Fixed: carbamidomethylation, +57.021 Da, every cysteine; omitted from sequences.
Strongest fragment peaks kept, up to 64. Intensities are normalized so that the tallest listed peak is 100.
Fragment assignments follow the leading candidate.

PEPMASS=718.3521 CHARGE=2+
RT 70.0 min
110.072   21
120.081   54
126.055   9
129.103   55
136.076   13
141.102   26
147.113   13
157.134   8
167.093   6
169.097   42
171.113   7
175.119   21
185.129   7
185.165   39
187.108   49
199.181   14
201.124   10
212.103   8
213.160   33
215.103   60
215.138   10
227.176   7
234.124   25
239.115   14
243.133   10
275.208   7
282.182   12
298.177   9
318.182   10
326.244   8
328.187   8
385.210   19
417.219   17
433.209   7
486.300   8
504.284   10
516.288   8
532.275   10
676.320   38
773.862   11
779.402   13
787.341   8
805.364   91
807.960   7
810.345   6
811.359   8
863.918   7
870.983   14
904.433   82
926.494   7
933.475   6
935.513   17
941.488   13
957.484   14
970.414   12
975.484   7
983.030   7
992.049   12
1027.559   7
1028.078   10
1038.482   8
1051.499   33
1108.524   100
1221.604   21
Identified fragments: y1+ +R (175.119); y3+ +NQ (417.219); y4+ +V (516.288); y5+ +C (676.320); y6+ +E (805.364); y7+ +V (904.433); y8+ +F (1051.499); y9+ +G (1108.524); y10+ +L (1221.604); b2+ +DV (215.103); b3+ +L (328.187); b4+ +G (385.210); b5+ +F (532.275); a2+ (187.108); a5+ (504.284); int LG (171.113); int VL-CO (185.165); int VL (213.160); int LGF (318.182); int GFVE (433.209); immonium F (120.081)
Suggested sequence: DVLGFVECVNQR
Est. probability: 99%
Lower-ranked matches: none close
Mods: only the fixed ones
Elemental formula: C61H98N18O20S
Calculated monoisotopic mass: 1434.6925 Da
Intensity explained: 57%
Bond coverage: 9 of 11
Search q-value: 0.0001
Protein's organism: Danio rerio
Observed mass: 1434.690 Da
Residues the ladder does not order: D1-V2, N10-Q11

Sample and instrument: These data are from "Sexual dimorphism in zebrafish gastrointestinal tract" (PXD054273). Sample organism: Danio rerio. Experimental condition: material: gastrointestinal tract. Peptides were produced with trypsin as the protease. Spectra were recorded on Q Exactive HF using HCD fragmentation.